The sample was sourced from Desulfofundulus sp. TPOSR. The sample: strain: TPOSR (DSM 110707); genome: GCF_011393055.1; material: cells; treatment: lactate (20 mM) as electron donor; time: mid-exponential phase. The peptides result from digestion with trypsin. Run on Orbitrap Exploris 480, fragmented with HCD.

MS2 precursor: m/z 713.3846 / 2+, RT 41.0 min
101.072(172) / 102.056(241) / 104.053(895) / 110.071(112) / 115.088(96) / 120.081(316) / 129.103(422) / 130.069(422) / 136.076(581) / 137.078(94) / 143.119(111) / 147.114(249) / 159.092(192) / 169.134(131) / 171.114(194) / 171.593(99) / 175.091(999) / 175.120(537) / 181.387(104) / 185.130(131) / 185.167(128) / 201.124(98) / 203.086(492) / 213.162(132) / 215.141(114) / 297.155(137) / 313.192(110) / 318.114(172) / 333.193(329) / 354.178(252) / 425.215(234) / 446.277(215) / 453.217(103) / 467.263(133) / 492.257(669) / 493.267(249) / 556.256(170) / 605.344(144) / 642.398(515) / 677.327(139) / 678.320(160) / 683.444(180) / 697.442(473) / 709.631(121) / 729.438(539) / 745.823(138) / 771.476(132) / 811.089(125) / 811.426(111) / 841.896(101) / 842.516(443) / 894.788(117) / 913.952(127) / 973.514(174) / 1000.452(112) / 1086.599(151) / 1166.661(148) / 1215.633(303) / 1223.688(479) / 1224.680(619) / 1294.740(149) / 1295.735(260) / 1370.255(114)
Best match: MAGGD(-h2o)GLLSPVLWK (prob. 85%) or another sequence or form (prob. 15%)
Mods: dehydration on D5 | Formula: C66H104N16O17S | Backbone bonds with an ion: 8 of 13 | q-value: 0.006 | Observed mass: 1424.755 Da | Order not shown by the fragments: M1-A2, G4-L7, P10-V11
Assignments: 104.053 M immonium; 129.103 y1-H2O; 147.114 y1; 159.092 W immonium; 175.091 a2; 203.086 b2; 333.193 y2; 446.277 y3; 642.398 y5; 729.438 y6; 842.516 y7; 1166.661 y11; 1223.688 y12